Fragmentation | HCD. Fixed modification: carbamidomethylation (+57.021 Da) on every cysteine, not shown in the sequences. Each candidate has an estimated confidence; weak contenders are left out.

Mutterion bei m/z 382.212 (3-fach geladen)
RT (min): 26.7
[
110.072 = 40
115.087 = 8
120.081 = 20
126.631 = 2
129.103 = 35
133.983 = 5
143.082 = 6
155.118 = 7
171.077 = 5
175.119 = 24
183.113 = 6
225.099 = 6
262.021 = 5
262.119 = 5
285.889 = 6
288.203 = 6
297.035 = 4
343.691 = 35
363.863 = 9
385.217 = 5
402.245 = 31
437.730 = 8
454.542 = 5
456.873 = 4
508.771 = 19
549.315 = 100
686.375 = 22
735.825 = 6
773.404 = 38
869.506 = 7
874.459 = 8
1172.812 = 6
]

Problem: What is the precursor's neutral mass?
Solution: 1143.614 Da, obtained as 3 × (m/z − 1.00728).

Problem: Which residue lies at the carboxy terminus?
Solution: Arginine, symbol R.

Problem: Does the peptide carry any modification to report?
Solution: No, there is none to report.

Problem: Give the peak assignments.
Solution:
m/z 175.119: y1
m/z 288.203: y2
m/z 402.245: y3
m/z 549.315: y4
m/z 686.375: y5
m/z 343.691: y5^2
m/z 773.404: y6
m/z 874.459: y7
m/z 437.730: y7^2
m/z 508.771: y9^2
m/z 385.217: y3-17
m/z 183.113: b2-17
m/z 115.087: int AA-28
m/z 143.082: int AA
m/z 225.099: int SH
m/z 262.119: int FN
m/z 110.072: imm(H)
m/z 120.081: imm(F)

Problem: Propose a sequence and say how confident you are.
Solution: KAATSHFNIR (prob. 0.99)

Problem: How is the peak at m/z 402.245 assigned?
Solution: The annotation at m/z 402.245 is y3, which stands for the last 3 residues (NIR), charge 1+.

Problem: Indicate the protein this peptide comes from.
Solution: N-acetylgalactosamine kinase (GALK2, Q01415), residues 234 to 243.

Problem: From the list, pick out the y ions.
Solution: y1, y2, y3, y4, y5, y6, y7 and y9.